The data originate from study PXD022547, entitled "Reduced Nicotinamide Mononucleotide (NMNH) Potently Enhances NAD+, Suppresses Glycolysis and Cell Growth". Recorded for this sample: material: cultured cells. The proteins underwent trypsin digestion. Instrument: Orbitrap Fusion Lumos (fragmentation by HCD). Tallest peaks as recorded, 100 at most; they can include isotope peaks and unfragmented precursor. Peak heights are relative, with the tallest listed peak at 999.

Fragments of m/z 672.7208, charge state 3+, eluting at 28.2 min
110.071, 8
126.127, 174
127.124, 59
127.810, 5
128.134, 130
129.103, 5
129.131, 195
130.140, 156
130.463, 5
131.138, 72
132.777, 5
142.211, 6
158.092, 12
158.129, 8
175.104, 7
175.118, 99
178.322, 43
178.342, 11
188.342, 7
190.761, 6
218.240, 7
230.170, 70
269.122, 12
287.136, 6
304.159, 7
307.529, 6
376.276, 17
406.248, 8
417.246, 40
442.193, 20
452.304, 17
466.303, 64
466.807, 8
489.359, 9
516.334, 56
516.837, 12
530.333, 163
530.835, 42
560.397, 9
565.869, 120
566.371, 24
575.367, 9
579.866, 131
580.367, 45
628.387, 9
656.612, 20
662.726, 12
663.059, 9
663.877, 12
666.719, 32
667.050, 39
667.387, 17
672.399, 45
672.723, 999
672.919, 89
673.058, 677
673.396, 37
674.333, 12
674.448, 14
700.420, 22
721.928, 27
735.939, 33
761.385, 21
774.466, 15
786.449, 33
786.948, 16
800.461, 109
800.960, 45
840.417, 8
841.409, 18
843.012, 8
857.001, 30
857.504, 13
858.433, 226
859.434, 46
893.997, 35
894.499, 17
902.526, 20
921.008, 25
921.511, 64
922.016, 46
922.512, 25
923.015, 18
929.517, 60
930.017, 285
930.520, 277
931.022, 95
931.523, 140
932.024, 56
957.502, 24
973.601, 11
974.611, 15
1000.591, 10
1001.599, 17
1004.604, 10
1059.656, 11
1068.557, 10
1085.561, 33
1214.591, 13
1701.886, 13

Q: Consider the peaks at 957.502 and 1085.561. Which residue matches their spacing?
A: Gap of 128.059 observed, consistent with residue mass 128.059 for glutamine (Q).

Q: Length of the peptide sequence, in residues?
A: It contains 14 residues.

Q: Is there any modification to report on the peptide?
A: Yes. Mods: a TMT 6/10/11-plex tag on K2 and a TMT 6/10/11-plex tag on K3.

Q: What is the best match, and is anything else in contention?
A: SK(+229.16)K(+229.16)EQVPSGAELER - high, 99%

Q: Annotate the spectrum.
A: 126.127 = tag reporter, 127.124 = tag reporter, 128.134 = tag reporter, 129.131 = tag reporter, 130.140 = tag reporter, 131.138 = tag reporter, 158.092 = y1-NH3, 175.118 = y1, 230.170 = intact tag, 287.136 = y2-NH3, 304.159 = y2, 417.246 = y3, 442.193 = int. PSGAE, 466.303 = b4++, 466.807 = b4++ M+1, 530.333 = b5++, 530.835 = b5++ M+1, 579.866 = b6++, 580.367 = b6++ M+1, 628.387 = b7++, 666.719 = prec-H2O+++, 667.050 = prec-H2O+++ M+1, 667.387 = prec-H2O+++ M+2, 672.723 = prec+++, 673.058 = prec+++ M+1, 673.396 = prec+++ M+2, 700.420 = b9++, 735.939 = b10++, 761.385 = y7, 800.461 = b11++, 800.960 = b11++ M+1, 840.417 = y8-H2O, 841.409 = y8-NH3, 857.001 = b12++, 857.504 = b12++ M+1, 858.433 = y8, 859.434 = y8 M+1, 921.511 = b13++, 922.016 = b13++ M+1, 922.512 = b13++ M+2, 923.015 = b13++ M+3, 957.502 = y9, 1059.656 = b5, 1085.561 = y10, 1214.591 = y11

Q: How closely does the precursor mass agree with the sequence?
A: The expected m/z is 672.7212, making the error -0.6 ppm.